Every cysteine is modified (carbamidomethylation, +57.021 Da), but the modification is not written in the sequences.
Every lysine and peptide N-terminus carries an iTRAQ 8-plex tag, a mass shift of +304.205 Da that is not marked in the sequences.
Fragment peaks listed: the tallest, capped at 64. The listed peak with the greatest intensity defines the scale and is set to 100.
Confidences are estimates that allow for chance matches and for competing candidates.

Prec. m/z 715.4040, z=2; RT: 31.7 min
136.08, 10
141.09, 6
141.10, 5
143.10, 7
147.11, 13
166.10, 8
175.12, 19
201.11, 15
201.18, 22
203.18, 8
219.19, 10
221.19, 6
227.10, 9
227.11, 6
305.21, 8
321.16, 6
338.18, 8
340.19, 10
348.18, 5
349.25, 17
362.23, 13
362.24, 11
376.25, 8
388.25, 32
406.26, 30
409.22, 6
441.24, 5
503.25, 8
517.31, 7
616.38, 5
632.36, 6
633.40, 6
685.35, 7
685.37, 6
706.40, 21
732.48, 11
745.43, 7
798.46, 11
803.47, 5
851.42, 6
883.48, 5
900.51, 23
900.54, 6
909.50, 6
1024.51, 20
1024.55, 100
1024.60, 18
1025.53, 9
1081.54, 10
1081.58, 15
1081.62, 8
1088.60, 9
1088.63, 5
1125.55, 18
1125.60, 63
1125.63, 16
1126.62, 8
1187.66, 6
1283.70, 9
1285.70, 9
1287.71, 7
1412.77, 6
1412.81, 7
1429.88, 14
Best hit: TPEIYLAYR, almost certain
Modifications: only the fixed ones; Elemental formula: C60[13C]7H104N15[15N]O18; Precursor mass error: +1.0 ppm; Explained intensity: 31%; Neutral mass: 1428.793 Da; Stretches of unproven order: P2-E3, Y5-L6
Peaks accounted for: 136.08 -> imm. Y; 175.12 -> y1; 321.16 -> y2-NH3; 338.18 -> y2; 340.19 -> internal PEI; 406.26 -> b1; 409.22 -> y3; 503.25 -> internal PEIY; 632.36 -> b3; 685.37 -> y5; 706.40 -> prec-H2O++; 745.43 -> b4; 798.46 -> y6; 1024.55 -> y8

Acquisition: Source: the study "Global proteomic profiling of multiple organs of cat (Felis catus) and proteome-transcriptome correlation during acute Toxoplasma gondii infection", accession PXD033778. The biological source of the sample is Felis catus. Recorded for this sample: time: 7 days post-infection. Digested with trypsin. Data acquired on TripleTOF 5600.